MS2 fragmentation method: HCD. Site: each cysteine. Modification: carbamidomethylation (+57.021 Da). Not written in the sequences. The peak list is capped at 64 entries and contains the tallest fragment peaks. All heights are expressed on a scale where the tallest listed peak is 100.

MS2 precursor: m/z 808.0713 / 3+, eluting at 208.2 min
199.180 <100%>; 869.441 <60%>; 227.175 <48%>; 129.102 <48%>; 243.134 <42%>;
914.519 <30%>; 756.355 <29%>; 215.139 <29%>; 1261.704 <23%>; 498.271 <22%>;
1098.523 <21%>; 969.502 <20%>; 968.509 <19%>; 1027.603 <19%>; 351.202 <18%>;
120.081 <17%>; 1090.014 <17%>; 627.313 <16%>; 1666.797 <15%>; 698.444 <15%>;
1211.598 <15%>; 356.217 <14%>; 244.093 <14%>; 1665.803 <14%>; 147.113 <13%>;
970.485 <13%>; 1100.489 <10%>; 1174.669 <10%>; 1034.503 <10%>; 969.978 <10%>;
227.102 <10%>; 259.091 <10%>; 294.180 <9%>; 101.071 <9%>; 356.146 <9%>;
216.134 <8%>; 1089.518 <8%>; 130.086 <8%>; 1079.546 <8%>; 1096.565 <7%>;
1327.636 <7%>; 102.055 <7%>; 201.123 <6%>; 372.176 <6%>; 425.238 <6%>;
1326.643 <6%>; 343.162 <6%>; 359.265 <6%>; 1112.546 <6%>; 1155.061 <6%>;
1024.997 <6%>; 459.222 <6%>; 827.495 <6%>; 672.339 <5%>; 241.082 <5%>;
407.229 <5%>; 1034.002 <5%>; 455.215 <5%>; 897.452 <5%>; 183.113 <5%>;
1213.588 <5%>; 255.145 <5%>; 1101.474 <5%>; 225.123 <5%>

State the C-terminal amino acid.
Lysine, i.e. K.

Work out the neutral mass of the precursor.
Neutral mass: 2421.192 Da; formula: (m/z − 1.00728) × 3.

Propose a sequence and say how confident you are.
LLEEGSKPEEVDQVLEEFGFK
Confidence in the match: high
Could also be: n/a

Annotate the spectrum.
a2	199.180
y7	869.441
b2	227.175
y1-H2O	129.102
int LE	243.134
y6	756.355
int LE-CO	215.139
y4	498.271
y19 2+	1098.523
y8	968.509
y3	351.202
F immonium	120.081
y19-NH3 2+	1090.014
y5	627.313
y14 13C	1666.797
p 2+	1211.598
b3	356.217
int DQ	244.093
y14	1665.803
y1	147.113
y18 2+ 13C	1034.503
int PE	227.102
int EE	259.091
y2	294.180
Q immonium	101.071
int PEE	356.146
int SK	216.134
y19-H2O 2+	1089.518
y1-NH3	130.086
y9-NH3	1079.546
y9	1096.565
b12 13C	1327.636
E immonium	102.055
int LEE	372.176
b12	1326.643
int VDQ	343.162
b10	1112.546
y20 2+	1155.061
y18-H2O 2+	1024.997
int EE-H2O	241.082
y18 2+	1034.002
int PEEV	455.215
y15 2+	897.452
int LE-H2O	225.123

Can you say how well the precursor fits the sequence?
Theoretical m/z = 808.0723, thus error = -1.3 ppm.

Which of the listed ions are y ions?
y1, y2, y3, y4, y5, y6, y7, y8, y9, y14, y15, y18, y19 and y20.